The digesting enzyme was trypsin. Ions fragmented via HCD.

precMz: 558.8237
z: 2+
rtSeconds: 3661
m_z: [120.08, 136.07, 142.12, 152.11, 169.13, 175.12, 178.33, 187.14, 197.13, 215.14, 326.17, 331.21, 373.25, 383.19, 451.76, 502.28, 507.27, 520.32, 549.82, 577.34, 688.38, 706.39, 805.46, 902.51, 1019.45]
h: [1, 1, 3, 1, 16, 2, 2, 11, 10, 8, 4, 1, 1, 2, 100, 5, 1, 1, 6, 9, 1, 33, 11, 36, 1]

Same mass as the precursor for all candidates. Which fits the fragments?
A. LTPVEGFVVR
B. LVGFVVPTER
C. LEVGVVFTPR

A, sequence LTPVEGFVVR.

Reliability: 99%
What each peak is: {"immonium F": 120.08, "y1": 175.12, "a2": 187.14, "b2-H2O": 197.13, "b2": 215.14, "internal PVE": 326.17, "y3": 373.25, "internal PVEG": 383.19, "y8(2+)": 451.76, "y9(2+)": 502.28, "y4": 520.32, "precursor-H2O(2+)": 549.82, "y5": 577.34, "y6-H2O": 688.38, "y6": 706.39, "y7": 805.46, "y8": 902.51}